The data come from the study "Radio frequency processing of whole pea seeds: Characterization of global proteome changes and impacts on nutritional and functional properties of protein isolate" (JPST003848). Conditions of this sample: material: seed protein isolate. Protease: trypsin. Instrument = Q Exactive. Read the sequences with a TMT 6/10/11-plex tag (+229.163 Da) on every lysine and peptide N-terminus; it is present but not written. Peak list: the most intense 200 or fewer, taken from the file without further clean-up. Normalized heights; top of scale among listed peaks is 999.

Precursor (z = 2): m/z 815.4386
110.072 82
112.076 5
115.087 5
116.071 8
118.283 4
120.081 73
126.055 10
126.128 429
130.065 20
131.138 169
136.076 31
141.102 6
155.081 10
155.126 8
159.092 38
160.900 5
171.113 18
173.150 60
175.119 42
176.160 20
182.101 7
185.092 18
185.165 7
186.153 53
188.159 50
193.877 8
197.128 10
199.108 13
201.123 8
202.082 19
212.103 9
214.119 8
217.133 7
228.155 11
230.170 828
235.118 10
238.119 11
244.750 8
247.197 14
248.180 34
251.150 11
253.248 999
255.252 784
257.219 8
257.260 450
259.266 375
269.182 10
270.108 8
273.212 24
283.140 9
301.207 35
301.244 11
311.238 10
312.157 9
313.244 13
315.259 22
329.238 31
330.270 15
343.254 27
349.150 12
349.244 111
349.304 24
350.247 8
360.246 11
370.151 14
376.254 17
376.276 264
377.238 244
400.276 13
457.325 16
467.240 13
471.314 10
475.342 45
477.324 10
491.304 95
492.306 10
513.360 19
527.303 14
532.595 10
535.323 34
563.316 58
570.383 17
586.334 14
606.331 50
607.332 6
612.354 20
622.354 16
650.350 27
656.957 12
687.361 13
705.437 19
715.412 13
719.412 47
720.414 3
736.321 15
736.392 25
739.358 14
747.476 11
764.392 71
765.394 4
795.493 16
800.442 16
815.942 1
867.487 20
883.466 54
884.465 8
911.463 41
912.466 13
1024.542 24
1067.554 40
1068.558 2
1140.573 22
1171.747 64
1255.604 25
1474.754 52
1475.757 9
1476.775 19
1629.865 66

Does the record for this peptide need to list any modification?
The answer is no.

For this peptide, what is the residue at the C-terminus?
Lysine [K].

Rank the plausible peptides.
FWSNFIDDK 0.99

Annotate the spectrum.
[(376.276, "y1"), (491.304, "y2"), (606.331, "y3"), (719.412, "y4"), (1067.554, "y7"), (377.238, "b1"), (563.316, "b2"), (650.350, "b3"), (764.392, "b4"), (911.463, "b5"), (1024.542, "b6"), (349.244, "a1"), (535.323, "a2"), (622.354, "a3"), (736.392, "a4"), (883.466, "a5"), (1629.865, "prec"), (349.150, "int. SNF"), (120.081, "immonium F"), (159.092, "immonium W"), (230.170, "tag ion"), (126.128, "tag reporter"), (131.138, "tag reporter"), (350.247, "a1 isotope"), (492.306, "y2 isotope"), (607.332, "y3 isotope"), (720.414, "y4 isotope"), (765.394, "b4 isotope"), (884.465, "a5 isotope"), (912.466, "b5 isotope"), (1068.558, "y7 isotope")]

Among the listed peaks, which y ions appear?
y1, y2, y3, y4 and y7.